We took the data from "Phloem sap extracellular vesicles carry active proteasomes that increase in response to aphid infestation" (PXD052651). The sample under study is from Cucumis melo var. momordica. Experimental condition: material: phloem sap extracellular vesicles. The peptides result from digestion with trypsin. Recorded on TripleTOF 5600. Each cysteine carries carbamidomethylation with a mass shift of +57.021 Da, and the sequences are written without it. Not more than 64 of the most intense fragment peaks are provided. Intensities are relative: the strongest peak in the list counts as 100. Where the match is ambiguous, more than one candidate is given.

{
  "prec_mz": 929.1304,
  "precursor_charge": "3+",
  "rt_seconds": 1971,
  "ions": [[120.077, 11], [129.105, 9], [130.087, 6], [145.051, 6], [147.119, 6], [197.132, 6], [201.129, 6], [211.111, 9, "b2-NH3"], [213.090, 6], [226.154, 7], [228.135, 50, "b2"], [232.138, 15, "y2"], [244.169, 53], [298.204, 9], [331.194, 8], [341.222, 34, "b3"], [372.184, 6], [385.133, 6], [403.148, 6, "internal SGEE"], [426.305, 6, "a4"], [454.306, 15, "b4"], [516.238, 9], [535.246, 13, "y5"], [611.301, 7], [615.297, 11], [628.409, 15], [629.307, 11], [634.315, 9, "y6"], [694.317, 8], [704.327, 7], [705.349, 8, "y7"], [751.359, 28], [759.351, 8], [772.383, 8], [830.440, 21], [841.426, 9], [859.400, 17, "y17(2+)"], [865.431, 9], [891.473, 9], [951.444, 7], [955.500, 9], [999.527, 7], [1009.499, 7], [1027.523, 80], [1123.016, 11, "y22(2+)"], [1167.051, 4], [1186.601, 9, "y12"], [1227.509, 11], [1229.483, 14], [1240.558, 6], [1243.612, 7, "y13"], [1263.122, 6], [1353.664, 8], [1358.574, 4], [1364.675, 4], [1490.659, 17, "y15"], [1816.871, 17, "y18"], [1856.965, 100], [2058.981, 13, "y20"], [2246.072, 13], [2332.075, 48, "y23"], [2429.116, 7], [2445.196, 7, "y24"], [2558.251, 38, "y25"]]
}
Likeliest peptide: VQLLSGEEIVQVSCGGTHSVAVTSDGR
Chance of being right: 99%
Modified residues: only the fixed ones
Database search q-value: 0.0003